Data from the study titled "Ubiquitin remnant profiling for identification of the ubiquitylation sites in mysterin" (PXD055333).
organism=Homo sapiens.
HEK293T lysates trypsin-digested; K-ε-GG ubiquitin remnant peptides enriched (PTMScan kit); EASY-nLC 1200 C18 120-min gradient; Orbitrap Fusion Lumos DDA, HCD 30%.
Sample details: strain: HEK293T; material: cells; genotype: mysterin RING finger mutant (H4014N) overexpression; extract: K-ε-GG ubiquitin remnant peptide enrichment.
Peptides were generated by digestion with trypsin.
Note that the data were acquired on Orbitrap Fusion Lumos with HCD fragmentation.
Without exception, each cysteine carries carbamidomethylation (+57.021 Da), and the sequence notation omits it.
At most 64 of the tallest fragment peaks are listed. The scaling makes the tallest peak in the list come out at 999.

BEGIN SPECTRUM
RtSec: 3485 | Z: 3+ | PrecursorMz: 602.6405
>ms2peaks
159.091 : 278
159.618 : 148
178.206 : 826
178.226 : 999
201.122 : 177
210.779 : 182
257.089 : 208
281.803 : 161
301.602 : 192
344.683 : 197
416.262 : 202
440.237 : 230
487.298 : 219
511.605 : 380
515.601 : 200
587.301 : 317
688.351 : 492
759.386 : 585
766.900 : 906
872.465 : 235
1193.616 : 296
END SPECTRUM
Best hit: WSPK(+114.04)GTYLATFHQR [0.99]
PTMs: a diglycine remnant of ubiquitin on K4
Calculated monoisotopic mass: 1804.9009 Da
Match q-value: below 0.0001
Protein: Eukaryotic translation initiation factor 3 subunit B (EIF3B, P55884)
Protein positions: 342-355
Order taken from the database: W1-S2, P3-K4, G5-Y7, H12-R14
Annotated peaks: imm(W) at 159.091 | y5^2+ at 344.683 | y3 at 440.237 | y12^3+ at 511.605 | y4 at 587.301 | y5 at 688.351 | y6 at 759.386 | y12^2+ at 766.900 | y7 at 872.465 | y10 at 1193.616